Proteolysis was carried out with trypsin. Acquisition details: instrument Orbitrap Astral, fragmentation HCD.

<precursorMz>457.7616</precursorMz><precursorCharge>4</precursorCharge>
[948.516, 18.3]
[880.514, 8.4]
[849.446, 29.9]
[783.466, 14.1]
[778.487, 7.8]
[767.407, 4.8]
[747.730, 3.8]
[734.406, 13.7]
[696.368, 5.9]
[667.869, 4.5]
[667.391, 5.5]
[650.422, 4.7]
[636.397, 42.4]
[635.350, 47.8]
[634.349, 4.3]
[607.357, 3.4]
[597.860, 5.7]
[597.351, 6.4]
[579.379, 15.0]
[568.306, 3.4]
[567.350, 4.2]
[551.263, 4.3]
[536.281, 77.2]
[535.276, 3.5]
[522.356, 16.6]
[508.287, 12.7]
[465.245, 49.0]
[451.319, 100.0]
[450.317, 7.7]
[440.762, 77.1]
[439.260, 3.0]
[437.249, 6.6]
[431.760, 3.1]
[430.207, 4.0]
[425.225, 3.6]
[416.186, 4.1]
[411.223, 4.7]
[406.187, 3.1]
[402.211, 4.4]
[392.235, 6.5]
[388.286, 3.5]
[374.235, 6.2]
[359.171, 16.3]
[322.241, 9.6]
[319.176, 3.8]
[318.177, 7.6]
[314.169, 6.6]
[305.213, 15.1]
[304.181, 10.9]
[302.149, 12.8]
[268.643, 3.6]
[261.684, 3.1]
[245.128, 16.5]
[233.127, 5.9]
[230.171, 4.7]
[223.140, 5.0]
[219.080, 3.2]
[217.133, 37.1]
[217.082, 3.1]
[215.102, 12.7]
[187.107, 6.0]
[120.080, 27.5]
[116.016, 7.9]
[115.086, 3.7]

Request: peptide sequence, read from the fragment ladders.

Converting the precursor at m/z 457.7616 (4+) to neutral mass gives 1827.017 Da.

y ions in order from the C-terminus, measured from water plus a proton (19.018):
y1 451.319: +432.301 = K(+304.21)
y2 522.356: +71.037 = A
y3 579.379: +57.023 = G
y4 636.397: +57.018 = G
y5 783.466: +147.069 = F
y6 880.514: +97.048 = P
Going from the last y ion to the whole peptide (MH+): 947.51 = unidentified residues

Stepping through the b ions from the N-terminus, beginning from a proton (1.007):
b1 465.245: +464.238 = C(+57.02) with the terminal +304.21
b2 536.281: +71.036 = A
b3 635.350: +99.069 = V
b4 734.406: +99.056 = V
b5 849.446: +115.040 = D
b6 948.516: +99.070 = V

Result: [TMTpro]-C[Carbamidomethyl]AVVDVPFGGAK[TMTpro], 1827.021 Da (calculated).

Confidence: 0.99
Interpreted peaks:
m/z 120.080: imm. F
m/z 187.107: internal VD-CO
m/z 215.102: internal VD
m/z 217.133: internal PF-CO
m/z 245.128: internal PF
m/z 261.684: y2++
m/z 302.149: internal PFG
m/z 305.213: tag ion
m/z 314.169: internal VVD
m/z 359.171: internal PFGG
m/z 392.235: y5++
m/z 411.223: internal VDVP
m/z 430.207: internal PFGGA
m/z 437.249: a1
m/z 440.762: y6++
m/z 451.319: y1
m/z 465.245: b1
m/z 508.287: a2
m/z 522.356: y2
m/z 536.281: b2
m/z 579.379: y3
m/z 597.351: y9++
m/z 607.357: a3
m/z 635.350: b3
m/z 636.397: y4
m/z 734.406: b4
m/z 783.466: y5
m/z 849.446: b5
m/z 880.514: y6
m/z 948.516: b6